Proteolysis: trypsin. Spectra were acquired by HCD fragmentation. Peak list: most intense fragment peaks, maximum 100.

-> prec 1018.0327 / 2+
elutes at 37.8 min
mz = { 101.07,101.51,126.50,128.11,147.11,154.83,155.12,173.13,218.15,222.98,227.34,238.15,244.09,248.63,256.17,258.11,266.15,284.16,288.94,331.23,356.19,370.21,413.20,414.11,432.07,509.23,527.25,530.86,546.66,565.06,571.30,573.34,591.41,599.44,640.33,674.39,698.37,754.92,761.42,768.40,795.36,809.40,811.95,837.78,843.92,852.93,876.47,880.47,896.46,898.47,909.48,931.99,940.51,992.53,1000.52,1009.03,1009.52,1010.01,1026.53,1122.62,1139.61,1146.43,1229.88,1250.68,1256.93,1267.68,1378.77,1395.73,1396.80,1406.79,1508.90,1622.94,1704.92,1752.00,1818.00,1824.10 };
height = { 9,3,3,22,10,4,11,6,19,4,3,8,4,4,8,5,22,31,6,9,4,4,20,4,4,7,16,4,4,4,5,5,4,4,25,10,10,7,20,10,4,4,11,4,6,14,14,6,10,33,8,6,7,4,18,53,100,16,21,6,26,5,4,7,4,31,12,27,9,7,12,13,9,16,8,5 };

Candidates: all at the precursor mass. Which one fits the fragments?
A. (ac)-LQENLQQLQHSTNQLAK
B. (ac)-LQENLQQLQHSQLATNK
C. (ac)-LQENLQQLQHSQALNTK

It's A: (ac)-LQENLQQLQHSTNQLAK. b and y ions matched in the spectrum: 23 for A, 18 for B and 18 for C.

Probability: 99%
Explained peaks: {"imm Q": 101.07, "a1+": 128.11, "y1+": 147.11, "y2+": 218.15, "EN internal": 244.09, "a2+": 256.17, "QE internal": 258.11, "b2-H2O+": 266.15, "b2+": 284.16, "y3+": 331.23, "NLQ internal": 356.19, "LQQ internal": 370.21, "b3+": 413.20, "b4-H2O+": 509.23, "b4+": 527.25, "y5+": 573.34, "b5+": 640.33, "y6+": 674.39, "y12++": 698.37, "y13++": 754.92, "y7+": 761.42, "b6+": 768.40, "b14-H2O++": 843.92, "b14++": 852.93, "y15++": 876.47, "y8-H2O+": 880.47, "b7+": 896.46, "y8+": 898.47, "b15++": 909.48, "precursor-H2O++": 1009.03, "b8+": 1009.52, "y9+": 1026.53, "y10+": 1139.61, "y11+": 1267.68, "y12+": 1395.73}